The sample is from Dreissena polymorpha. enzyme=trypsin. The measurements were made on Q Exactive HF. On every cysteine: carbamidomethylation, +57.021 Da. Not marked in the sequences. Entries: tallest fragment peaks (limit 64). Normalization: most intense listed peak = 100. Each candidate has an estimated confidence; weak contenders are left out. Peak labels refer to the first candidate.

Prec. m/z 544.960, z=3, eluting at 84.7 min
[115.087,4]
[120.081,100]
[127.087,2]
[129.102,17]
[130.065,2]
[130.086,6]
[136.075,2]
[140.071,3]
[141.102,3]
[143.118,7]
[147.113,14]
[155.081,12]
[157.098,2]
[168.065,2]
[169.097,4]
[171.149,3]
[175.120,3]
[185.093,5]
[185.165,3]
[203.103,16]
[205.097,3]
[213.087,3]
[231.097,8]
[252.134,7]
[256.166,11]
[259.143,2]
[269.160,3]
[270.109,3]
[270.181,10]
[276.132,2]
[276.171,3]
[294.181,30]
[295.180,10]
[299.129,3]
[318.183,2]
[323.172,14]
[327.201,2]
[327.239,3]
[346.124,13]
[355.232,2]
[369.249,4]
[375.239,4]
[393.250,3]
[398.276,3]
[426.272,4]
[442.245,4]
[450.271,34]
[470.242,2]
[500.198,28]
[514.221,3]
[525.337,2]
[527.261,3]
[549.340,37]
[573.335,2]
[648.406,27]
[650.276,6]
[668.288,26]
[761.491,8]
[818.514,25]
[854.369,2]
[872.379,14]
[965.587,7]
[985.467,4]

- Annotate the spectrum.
  F immonium at 120.081 | PG-CO internal at 127.087 | y1-H2O at 129.102 | y1-NH3 at 130.086 | PA-CO internal at 141.102 | y1 at 147.113 | PG internal at 155.081 | VG internal at 157.098 | PA internal at 169.097 | a2 at 203.103 | FG internal at 205.097 | b2-H2O at 213.087 | b2 at 231.097 | PGP internal at 252.134 | VVG internal at 256.166 | DPG internal at 270.109 | GLV internal at 270.181 | AFG internal at 276.132 | y2-H2O at 276.171 | y2 at 294.181 | FGL internal at 318.183 | PGPA internal at 323.172 | b3 at 346.124 | VVGV internal at 355.232 | GLVV internal at 369.249 | y3-H2O at 375.239 | y3 at 393.250 | y4 at 450.271 | PGPAF internal at 470.242 | b5 at 500.198 | PGPAFG internal at 527.261 | y5 at 549.340 | y6 at 648.406 | b7-H2O at 650.276 | b7 at 668.288 | y7 at 761.491 | y8 at 818.514 | b9-H2O at 854.369 | b9 at 872.379 | y9 at 965.587 | b10 at 985.467

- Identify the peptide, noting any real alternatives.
    TEDPGPAFGLVVGVFK 99%

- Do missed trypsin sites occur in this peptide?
  No missed cleavages.

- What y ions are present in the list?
  y1, y2, y3, y4, y5, y6, y7, y8 and y9.